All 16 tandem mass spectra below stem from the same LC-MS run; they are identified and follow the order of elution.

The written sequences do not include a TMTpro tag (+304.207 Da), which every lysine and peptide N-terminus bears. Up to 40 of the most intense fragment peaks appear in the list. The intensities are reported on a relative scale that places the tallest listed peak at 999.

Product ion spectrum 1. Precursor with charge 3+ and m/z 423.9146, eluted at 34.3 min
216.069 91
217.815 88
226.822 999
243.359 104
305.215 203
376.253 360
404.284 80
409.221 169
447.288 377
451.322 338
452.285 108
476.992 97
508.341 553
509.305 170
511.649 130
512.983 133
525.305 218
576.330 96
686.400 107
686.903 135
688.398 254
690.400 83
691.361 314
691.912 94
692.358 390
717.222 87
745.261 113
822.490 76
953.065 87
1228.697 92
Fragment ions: 305.215 (intact tag), 376.253 (b1), 447.288 (b2), 451.322 (y1), 508.341 (y2), 576.330 (b3), 691.361 (b4)
Likeliest peptide: AAEDAGK [near certain, 99%]
PTMs: only the fixed ones | Protein: Methyl-accepting chemotaxis protein (mcpA, Q6MJE7) | Organism: Bdellovibrio bacteriovorus | Observed mass: 1268.722 Da

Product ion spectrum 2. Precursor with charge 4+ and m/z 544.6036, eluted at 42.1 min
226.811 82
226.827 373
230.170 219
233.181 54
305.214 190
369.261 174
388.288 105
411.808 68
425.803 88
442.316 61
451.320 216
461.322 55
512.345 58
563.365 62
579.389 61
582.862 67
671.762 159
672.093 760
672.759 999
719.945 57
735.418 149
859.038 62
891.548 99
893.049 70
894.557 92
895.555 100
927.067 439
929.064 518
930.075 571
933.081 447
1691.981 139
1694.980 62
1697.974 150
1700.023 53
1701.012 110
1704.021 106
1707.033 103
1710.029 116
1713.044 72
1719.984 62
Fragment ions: 305.214 (intact tag), 369.261 (b1^2), 425.803 (b2^2), 442.316 (y2^2), 451.320 (y1), 461.322 (b3^2), 563.365 (y4^2), 582.862 (b5^2), 719.945 (y7^2)
Likeliest peptide: KIAENQKK [very likely, 90%]
PTMs: only the fixed ones | Protein: Ribonuclease Y 2 (rny2, Q6ML54) | Organism: Bdellovibrio bacteriovorus | Observed mass: 2174.385 Da

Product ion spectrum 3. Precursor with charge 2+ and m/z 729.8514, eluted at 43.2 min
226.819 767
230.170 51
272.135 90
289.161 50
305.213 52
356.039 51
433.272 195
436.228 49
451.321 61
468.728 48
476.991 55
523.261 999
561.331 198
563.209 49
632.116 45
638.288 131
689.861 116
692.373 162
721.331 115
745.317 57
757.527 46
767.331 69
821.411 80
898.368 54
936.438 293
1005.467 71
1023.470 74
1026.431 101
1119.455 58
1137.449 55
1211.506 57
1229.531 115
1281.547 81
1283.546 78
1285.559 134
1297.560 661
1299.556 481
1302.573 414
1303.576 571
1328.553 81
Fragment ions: 272.135 (y2-NH3), 289.161 (y2), 305.213 (intact tag), 433.272 (b1), 436.228 (y3), 523.261 (y4), 561.331 (b2), 638.288 (y5), 692.373 (b3), 721.331 (p-NH3^2), 767.331 (y6), 821.411 (b4), 898.368 (y7), 936.438 (b5), 1005.467 (b6-H2O), 1023.470 (b6), 1026.431 (y8)
Likeliest peptide: QQMEDSFNR [near certain, 99%]
PTMs: only the fixed ones | Protein: Glycosyltransferase 2-like domain-containing protein (Bd1122, Q6MNV8) | Organism: Bdellovibrio bacteriovorus | Observed mass: 1457.688 Da

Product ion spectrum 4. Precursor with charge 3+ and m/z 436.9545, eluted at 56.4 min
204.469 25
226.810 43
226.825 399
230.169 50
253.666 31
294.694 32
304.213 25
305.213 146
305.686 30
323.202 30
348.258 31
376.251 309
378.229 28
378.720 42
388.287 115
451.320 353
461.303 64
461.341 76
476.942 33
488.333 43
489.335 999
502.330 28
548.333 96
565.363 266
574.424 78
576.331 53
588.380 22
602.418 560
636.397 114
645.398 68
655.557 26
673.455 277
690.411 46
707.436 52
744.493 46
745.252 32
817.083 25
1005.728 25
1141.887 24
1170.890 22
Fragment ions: 305.213 (intact tag), 348.258 (a1), 376.251 (b1), 451.320 (y1), 461.341 (a2), 489.335 (b2), 548.333 (y2-NH3), 565.363 (y2), 574.424 (a3), 602.418 (b3), 636.397 (y3), 673.455 (b4), 690.411 (y4-NH3), 707.436 (y4), 744.493 (b5)
Likeliest peptide: ALIAANK [near certain, 99%]
PTMs: only the fixed ones | Protein: Sigma factor sigB regulation protein rsbU (rsbU, Q6MKI6) | Organism: Bdellovibrio bacteriovorus | Observed mass: 1307.842 Da

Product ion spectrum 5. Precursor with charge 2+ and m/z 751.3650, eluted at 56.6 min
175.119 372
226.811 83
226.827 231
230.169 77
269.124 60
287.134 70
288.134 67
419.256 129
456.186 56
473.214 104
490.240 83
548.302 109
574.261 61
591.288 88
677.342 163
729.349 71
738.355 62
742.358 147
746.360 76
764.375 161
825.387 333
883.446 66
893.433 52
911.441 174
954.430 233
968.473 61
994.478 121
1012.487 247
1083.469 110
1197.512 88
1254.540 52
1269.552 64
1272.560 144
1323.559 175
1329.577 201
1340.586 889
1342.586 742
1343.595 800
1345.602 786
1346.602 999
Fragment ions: 175.119 (y1), 287.134 (y2-NH3), 419.256 (b1), 473.214 (y3-NH3), 490.240 (y3), 548.302 (b2), 574.261 (y4-NH3), 591.288 (y4), 677.342 (b3), 738.355 (y5), 742.358 (p-H2O^2), 746.360 (b4-H2O), 764.375 (b4), 825.387 (y6), 883.446 (a5), 893.433 (b5-H2O), 911.441 (b5), 954.430 (y7), 994.478 (b6-H2O), 1012.487 (b6), 1083.469 (y8)
Likeliest peptide: NEESFTWER [near certain, 99%]
PTMs: only the fixed ones | Protein: S-adenosylmethionine synthase (metK, Q6MPK2) | Organism: Bdellovibrio bacteriovorus | Observed mass: 1500.715 Da

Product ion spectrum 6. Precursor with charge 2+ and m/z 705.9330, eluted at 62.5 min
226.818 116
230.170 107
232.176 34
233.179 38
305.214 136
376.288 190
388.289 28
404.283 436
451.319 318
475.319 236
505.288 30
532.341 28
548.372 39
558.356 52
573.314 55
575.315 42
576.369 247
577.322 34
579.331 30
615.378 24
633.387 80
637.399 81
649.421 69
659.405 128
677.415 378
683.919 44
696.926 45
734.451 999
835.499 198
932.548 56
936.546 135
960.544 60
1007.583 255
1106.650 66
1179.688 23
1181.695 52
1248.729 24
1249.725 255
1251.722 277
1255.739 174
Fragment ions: 305.214 (intact tag), 376.288 (a1), 404.283 (b1), 451.319 (y1), 475.319 (b2), 548.372 (a3), 558.356 (b3-H2O), 576.369 (b3), 637.399 (y2), 649.421 (a4), 659.405 (b4-H2O), 677.415 (b4), 696.926 (p-H2O^2), 734.451 (y3), 835.499 (y4), 932.548 (a6), 936.546 (y5), 960.544 (b6), 1007.583 (y6)
Likeliest peptide: VATTPWK [near certain, 99%]
PTMs: only the fixed ones | Protein: LysM domain-containing protein (Bd0063, Q6MRL4) | Organism: Bdellovibrio bacteriovorus | Observed mass: 1409.851 Da

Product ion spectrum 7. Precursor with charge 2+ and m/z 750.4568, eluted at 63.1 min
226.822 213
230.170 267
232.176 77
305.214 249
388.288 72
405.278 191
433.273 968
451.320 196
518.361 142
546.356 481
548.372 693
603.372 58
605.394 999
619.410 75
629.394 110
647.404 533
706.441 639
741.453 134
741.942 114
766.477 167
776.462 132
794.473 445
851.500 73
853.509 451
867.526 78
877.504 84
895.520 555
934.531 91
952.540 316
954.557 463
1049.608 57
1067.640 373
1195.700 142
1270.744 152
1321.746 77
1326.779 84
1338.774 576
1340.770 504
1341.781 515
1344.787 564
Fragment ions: 305.214 (intact tag), 405.278 (a1), 433.273 (b1), 451.320 (y1), 518.361 (a2), 546.356 (b2), 548.372 (y2), 605.394 (y3), 619.410 (a3), 629.394 (b3-H2O), 647.404 (b3), 706.441 (y4), 741.453 (p-H2O^2), 741.942 (p-NH3^2), 766.477 (a4), 776.462 (b4-H2O), 794.473 (b4), 853.509 (y5), 867.526 (a5), 877.504 (b5-H2O), 895.520 (b5), 934.531 (b6-H2O), 952.540 (b6), 954.557 (y6), 1067.640 (y7)
Likeliest peptide: QLTFTGPK [near certain, 99%]
PTMs: only the fixed ones | Protein: Component of the Tol biopolymer transport system (Bd2053, Q6MLF8) | Organism: Bdellovibrio bacteriovorus | Observed mass: 1498.899 Da

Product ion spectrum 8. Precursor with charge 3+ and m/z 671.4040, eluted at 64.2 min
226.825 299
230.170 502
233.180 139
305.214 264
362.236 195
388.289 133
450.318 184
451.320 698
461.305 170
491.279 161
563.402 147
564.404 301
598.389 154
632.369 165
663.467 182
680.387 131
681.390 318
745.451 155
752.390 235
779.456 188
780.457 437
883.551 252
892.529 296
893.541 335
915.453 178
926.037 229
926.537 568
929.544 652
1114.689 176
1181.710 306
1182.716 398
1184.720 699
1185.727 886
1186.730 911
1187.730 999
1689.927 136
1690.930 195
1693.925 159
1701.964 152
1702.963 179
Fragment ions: 305.214 (intact tag), 362.236 (b1), 451.320 (y1), 491.279 (b2), 752.390 (b4), 915.453 (b5)
Likeliest peptide: GEFNYLTKK [very likely, 90%]
PTMs: only the fixed ones | Protein: Small ribosomal subunit protein uS2 (rpsB, Q6MGY6) | Organism: Bdellovibrio bacteriovorus | Observed mass: 2011.190 Da

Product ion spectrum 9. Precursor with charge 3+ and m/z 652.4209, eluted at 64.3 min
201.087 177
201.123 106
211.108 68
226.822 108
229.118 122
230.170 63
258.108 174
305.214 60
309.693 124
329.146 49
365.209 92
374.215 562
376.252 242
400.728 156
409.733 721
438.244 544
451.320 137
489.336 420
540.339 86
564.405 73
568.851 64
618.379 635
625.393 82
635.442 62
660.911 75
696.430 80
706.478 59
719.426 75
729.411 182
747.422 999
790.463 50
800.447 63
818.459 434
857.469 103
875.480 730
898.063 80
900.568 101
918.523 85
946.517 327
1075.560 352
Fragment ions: 305.214 (intact tag), 451.320 (y1), 540.339 (b4^2), 564.405 (y2), 568.851 (b5^2), 625.393 (b6^2), 635.442 (y3), 660.911 (b7^2), 696.430 (b8^2), 706.478 (y4)
Likeliest peptide: KINDGLAAIK [very likely, 90%]
PTMs: only the fixed ones | Protein: Glutamine transport system substrate-binding protein (glnH, Q6MPM3) | Organism: Bdellovibrio bacteriovorus | Observed mass: 1954.241 Da

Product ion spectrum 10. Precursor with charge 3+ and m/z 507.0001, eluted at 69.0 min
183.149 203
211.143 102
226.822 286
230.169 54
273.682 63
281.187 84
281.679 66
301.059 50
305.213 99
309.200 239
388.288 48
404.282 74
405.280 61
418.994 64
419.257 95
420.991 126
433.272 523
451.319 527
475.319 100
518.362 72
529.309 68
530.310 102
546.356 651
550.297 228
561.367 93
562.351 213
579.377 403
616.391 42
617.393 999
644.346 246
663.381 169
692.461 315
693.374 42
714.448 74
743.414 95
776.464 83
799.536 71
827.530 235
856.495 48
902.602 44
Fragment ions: 183.149 (int. PI-CO), 211.143 (int. PI), 281.679 (y2-NH3^2), 305.213 (intact tag), 405.280 (a1), 433.272 (b1), 451.319 (y1), 518.362 (a2), 546.356 (b2), 561.367 (y2-H2O), 562.351 (y2-NH3), 579.377 (y2), 617.393 (b3), 692.461 (y3), 714.448 (b4), 799.536 (a5), 827.530 (b5), 902.602 (y5)
Likeliest peptide: QIAPILQK [near certain, 99%]
PTMs: only the fixed ones | Protein: Penicillin-binding protein (Bd0141, Q6MRE6) | Organism: Bdellovibrio bacteriovorus | Observed mass: 1517.978 Da

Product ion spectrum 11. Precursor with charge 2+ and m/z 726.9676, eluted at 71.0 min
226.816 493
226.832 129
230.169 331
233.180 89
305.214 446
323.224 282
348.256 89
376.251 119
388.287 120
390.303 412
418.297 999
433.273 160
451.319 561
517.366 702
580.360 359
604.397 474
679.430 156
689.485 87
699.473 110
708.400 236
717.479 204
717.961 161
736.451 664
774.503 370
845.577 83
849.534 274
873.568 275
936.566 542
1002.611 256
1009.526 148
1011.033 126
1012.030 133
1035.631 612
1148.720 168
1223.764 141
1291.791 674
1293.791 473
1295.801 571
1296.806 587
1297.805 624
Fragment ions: 305.214 (intact tag), 390.303 (a1), 418.297 (b1), 451.319 (y1), 517.366 (b2), 580.360 (y2), 604.397 (b3), 679.430 (y3), 689.485 (a4), 699.473 (b4-H2O), 717.479 (b4), 717.961 (p-H2O^2), 736.451 (y4), 774.503 (b5), 845.577 (a6), 849.534 (y5), 873.568 (b6), 936.566 (y6), 1002.611 (b7), 1035.631 (y7)
Likeliest peptide: IVSLGVEK [near certain, 99%]
PTMs: only the fixed ones | Protein: imidazole glycerol-phosphate synthase (hisF, Q6MME3) | Organism: Bdellovibrio bacteriovorus | Observed mass: 1451.921 Da

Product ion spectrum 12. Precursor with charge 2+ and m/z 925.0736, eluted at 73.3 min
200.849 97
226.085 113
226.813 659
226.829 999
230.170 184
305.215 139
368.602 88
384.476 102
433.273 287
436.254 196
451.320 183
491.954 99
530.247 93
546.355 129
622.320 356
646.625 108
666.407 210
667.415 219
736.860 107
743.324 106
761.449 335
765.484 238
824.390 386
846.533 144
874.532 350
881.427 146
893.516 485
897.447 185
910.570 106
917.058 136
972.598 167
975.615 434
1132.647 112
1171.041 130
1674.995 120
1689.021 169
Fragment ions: 305.215 (intact tag), 433.273 (b1), 451.320 (y1), 546.355 (b2), 666.407 (y4), 761.449 (b4), 765.484 (y5), 846.533 (a5), 874.532 (b5), 975.615 (y7)
Likeliest peptide: QITNIPIVGGTK [near certain, 99%]
PTMs: only the fixed ones | Protein: ABC-type Fe3+-siderophores transport systems (fecB, Q6MKK3) | Organism: Bdellovibrio bacteriovorus | Observed mass: 1848.133 Da

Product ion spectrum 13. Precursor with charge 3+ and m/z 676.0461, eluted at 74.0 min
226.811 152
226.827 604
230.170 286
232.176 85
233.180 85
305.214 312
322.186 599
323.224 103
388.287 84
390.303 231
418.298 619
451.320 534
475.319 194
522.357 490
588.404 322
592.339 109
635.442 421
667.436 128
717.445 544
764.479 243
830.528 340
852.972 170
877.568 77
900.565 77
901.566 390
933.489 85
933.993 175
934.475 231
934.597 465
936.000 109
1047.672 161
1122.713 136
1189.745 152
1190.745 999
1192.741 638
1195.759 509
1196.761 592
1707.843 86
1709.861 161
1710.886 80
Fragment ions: 305.214 (intact tag), 322.186 (y2), 390.303 (a1), 418.298 (b1), 592.339 (y8^2), 852.972 (b10^2)
Likeliest peptide: LFYDTVKGGDFR [very likely, 90%]
PTMs: only the fixed ones | Protein: succinate dehydrogenase (sdhA, Q6MRQ0) | Organism: Bdellovibrio bacteriovorus | Observed mass: 2025.116 Da

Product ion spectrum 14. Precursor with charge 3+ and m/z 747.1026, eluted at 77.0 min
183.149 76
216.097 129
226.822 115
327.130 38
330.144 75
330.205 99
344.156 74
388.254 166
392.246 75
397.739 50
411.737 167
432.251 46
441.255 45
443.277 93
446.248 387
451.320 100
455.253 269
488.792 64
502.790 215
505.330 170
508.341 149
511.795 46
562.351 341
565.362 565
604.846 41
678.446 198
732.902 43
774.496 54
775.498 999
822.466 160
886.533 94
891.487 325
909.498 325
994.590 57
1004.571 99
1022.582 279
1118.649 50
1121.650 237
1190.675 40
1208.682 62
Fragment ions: 216.097 (int. SQ), 344.156 (int. SQQ), 388.254 (y5^2), 392.246 (b1), 451.320 (y1), 505.330 (b2), 508.341 (y2), 562.351 (b3), 565.362 (y3), 678.446 (y4), 775.498 (y5), 822.466 (b5), 886.533 (y6-NH3), 891.487 (b6-H2O), 909.498 (b6), 994.590 (a7), 1004.571 (b7-H2O), 1022.582 (b7), 1118.649 (y8), 1121.650 (b8), 1190.675 (b9-H2O), 1208.682 (b9)
Likeliest peptide: SIGPYSLVSQQPLGGK [near certain, 99%]
PTMs: only the fixed ones | Protein: DNA-directed RNA polymerase subunit beta (rpoB, Q6MJ09) | Organism: Bdellovibrio bacteriovorus | Observed mass: 2238.286 Da

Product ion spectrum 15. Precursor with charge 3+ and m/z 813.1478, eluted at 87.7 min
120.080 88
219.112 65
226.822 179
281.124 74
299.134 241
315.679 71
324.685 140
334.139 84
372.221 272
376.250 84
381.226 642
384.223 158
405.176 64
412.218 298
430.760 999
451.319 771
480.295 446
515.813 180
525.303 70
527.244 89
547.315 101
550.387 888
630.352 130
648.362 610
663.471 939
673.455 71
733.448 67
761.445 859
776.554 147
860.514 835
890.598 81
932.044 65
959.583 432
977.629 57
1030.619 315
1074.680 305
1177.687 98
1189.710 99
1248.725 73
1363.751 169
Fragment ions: 120.080 (imm F), 219.112 (int. AF), 281.124 (int. PSN-H2O), 299.134 (int. PSN), 334.139 (int. FAD), 376.250 (b1), 405.176 (int. AFAD), 412.218 (int. PSNI), 451.319 (y1), 525.303 (int. PSNII), 547.315 (b3), 550.387 (y2), 630.352 (b4-H2O), 648.362 (b4), 663.471 (y3), 733.448 (a5), 761.445 (b5), 776.554 (y4), 860.514 (b6), 890.598 (y5), 959.583 (b7), 977.629 (y6), 1030.619 (b8), 1074.680 (y7), 1177.687 (b9), 1189.710 (y8), 1248.725 (b10), 1363.751 (b11)
Likeliest peptide: AGNTLVVAFADPSNIIVK [near certain, 99%]
PTMs: only the fixed ones | Protein: Type IV pilus biogenesis protein PilB (pilB, Q6MMW4) | Organism: Bdellovibrio bacteriovorus | Observed mass: 2436.422 Da

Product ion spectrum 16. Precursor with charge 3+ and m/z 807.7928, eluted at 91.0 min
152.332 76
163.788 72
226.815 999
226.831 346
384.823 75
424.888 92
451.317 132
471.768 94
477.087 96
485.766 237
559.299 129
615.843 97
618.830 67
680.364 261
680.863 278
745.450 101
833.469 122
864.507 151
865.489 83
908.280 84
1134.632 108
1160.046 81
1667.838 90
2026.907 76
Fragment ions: 451.317 (y1), 485.766 (b6^2), 559.299 (b7^2), 615.843 (b8^2), 680.364 (b9^2), 680.863 (b9^2 M+1), 833.469 (b5), 864.507 (y5)
Likeliest peptide: QASLEHFLEVVADINK [very likely, 90%]
PTMs: only the fixed ones | Protein: Uncharacterized protein (Bd2359, Q6MKM9) | Organism: Bdellovibrio bacteriovorus | Observed mass: 2420.357 Da

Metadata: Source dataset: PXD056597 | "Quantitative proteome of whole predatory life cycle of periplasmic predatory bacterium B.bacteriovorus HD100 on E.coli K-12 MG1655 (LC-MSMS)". Sample species: Bdellovibrio bacteriovorus HD100. Sample details: strain: HD100 and K-12 MG1655; material: cell pellet; genotype: wild type; medium: Ca/HEPES buffer. Peptides were produced with trypsin as the protease. What were the spectra measured on? Orbitrap Fusion Lumos.